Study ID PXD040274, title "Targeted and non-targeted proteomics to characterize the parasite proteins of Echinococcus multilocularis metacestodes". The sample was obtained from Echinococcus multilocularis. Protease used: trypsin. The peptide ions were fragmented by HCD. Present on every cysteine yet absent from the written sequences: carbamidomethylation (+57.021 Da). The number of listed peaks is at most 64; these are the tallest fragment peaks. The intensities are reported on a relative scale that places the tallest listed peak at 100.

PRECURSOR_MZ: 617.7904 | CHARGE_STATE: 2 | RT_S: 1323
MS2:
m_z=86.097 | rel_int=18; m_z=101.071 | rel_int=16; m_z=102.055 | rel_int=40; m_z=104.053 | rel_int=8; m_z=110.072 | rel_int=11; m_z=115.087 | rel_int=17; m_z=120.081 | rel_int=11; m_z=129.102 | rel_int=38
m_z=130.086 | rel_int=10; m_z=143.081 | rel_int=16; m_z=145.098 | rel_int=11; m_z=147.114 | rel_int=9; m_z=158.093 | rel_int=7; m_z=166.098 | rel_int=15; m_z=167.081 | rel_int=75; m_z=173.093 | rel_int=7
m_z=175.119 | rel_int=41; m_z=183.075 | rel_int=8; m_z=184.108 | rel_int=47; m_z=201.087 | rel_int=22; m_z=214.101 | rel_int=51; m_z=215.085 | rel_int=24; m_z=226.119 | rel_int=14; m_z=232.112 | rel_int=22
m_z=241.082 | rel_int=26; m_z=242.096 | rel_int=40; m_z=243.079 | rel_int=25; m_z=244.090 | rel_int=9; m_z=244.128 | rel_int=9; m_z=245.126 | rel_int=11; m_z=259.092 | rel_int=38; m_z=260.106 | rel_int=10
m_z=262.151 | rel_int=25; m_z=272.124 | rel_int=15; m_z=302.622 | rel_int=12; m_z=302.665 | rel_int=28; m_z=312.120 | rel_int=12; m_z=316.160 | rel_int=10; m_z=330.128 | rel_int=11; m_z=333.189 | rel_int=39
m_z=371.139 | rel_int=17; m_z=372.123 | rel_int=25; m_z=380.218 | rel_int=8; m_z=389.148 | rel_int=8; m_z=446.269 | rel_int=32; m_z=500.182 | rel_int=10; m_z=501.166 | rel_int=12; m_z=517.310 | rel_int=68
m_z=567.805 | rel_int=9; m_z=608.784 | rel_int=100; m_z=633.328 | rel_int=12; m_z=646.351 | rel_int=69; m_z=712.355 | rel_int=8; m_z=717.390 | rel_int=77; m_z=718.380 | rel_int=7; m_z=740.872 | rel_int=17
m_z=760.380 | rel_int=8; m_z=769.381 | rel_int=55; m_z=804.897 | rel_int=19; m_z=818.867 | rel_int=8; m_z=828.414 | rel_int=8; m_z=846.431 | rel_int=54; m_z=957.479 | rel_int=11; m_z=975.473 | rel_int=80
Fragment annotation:
mz,ion
175.12,y1
262.15,y2
333.19,y3
446.27,y4
517.31,y5
646.35,y6
717.39,y7
846.43,y8
975.47,y9
260.11,b2
389.15,b3
158.09,y1-NH3
245.13,y2-NH3
316.16,y3-NH3
828.41,y8-H2O
242.10,b2-H2O
243.08,b2-NH3
371.14,b3-H2O
372.12,b3-NH3
500.18,b4-H2O
501.17,b4-NH3
101.07,a1
232.11,a2
608.78,parent-H2O++
173.09,internal EA-CO
183.08,internal EA-H2O
201.09,internal EA
241.08,internal EE-H2O
259.09,internal EE
272.12,internal AEA
312.12,internal EEA-H2O
330.13,internal EEA
86.10,imm. L/I
102.06,imm. E
104.05,imm. M
Interpretation: QMEEAEALASR 0.99
Mods: none; Precursor mass error: +0.2 ppm; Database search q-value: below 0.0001; Source protein: UbxPUB domain containing protein (EmuJ_000221200, A0A087W1E0); Observed mass: 1233.566 Da; Residues whose order the peaks leave open: Q1-M2